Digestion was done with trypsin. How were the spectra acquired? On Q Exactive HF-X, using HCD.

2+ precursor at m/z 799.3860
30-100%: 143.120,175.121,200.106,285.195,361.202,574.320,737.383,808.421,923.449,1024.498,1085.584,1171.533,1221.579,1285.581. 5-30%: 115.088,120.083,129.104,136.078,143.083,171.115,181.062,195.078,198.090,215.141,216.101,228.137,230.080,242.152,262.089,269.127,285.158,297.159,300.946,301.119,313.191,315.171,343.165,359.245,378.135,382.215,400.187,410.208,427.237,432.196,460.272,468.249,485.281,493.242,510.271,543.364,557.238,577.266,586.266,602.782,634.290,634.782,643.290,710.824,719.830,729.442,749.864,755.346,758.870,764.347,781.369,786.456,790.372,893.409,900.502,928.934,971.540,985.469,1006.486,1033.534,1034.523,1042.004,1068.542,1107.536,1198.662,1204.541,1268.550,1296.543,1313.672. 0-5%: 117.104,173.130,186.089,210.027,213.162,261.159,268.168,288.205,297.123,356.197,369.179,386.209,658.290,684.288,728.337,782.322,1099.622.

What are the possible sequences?
AAGLNM(ox)TDAYNVWR, confident

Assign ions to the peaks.
  1024.498 y8
  200.106 b3
  923.449 y7
  361.202 y2
  175.121 y1
  285.195 a4
  1285.581 y10
  808.421 y6
  1221.579 y10-64
  574.320 y4
  737.383 y5
  1171.533 y9
  143.120 internal GL-28
  1107.536 y9-64
  262.089 internal NM(ox)
  171.115 internal GL
  143.083 b2
  285.158 internal GLN
  410.208 b5-17
  460.272 y3
  1006.486 y8-18
  313.191 b4
  228.137 internal LN
  115.088 a2
  634.290 y10-18^2
  643.290 y10^2
  136.078 Y immonium
  427.237 b5
  1268.550 y10-17
  242.152 internal AGL
  577.266 y9-18^2
  510.271 b6-64
  634.782 y10-17^2
  586.266 y9^2
  755.346 y13-17^2
  432.196 internal GLNM(ox)
  719.830 y12-17^2
  356.197 internal AGLN
  658.290 b7-17

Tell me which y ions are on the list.
y1, y2, y3, y4, y5, y6, y7, y8, y9 and y10.

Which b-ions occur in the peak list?
b2, b3, b4 and b5.

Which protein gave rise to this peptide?
NAD(P)-dependent oxidoreductase (KII88_04755, A0AB35FZB0, Leuconostoc gelidum), residues 193 to 206 (shared; other genes: 1).